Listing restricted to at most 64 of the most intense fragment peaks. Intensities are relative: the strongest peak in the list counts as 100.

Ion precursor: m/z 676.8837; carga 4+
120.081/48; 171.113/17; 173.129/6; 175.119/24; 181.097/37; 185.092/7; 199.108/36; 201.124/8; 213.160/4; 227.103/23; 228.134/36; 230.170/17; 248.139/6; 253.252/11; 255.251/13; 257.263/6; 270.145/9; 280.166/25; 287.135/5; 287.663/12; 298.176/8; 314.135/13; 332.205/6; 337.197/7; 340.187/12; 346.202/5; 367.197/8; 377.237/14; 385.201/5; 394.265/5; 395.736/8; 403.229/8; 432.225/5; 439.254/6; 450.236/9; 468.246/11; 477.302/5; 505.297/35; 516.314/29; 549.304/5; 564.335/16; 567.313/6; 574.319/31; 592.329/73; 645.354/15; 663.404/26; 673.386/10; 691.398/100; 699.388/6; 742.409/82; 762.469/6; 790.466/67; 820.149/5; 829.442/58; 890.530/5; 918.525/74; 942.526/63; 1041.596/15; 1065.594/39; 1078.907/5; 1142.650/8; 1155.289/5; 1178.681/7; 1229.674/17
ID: [TMT6plex]-FQSVVQFIPTVSTVLSPEIVER
Certainty: 99%
Molecular formula: C122[13C]4H203N28[15N]O36; Theoretical neutral mass: 2703.5050 Da; Share of listed intensity explained: 88%; Backbone bonds with an ion: 18 of 21; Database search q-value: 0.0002; Precursor neutral mass: 2703.506 Da
Ions assigned:
175.119	y1
403.229	y3
516.314	y4
645.354	y5
742.409	y6
829.442	y7
942.526	y8
1041.596	y9
1142.650	y10
1229.674	y11
377.237	b1
505.297	b2
592.329	b3
691.398	b4
790.466	b5
918.525	b6
1065.594	b7
1178.681	b8
287.135	y2-NH3
574.319	b3-H2O
673.386	b4-H2O
477.302	a2
564.335	a3
663.404	a4
762.469	a5
890.530	a6
171.113	int(PT-CO)
173.129	int(TV-CO)
181.097	int(PT-H2O)
185.092	int(SP)
199.108	int(PT)
201.124	int(TV)
213.160	int(VL)
227.103	int(PE)
228.134	int(VQ)
280.166	int(PTV-H2O)
298.176	int(PTV)
314.135	int(SPE)
340.187	int(PEI)
439.254	int(PEIV)
120.081	imm F
230.170	intact tag

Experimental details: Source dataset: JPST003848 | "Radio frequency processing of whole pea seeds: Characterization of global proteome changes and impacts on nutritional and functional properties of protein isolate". The analysed material came from Lathyrus oleraceus subsp. oleraceus. Sample details: material: seed protein isolate. For digestion, trypsin was used. These spectra were measured on Q Exactive.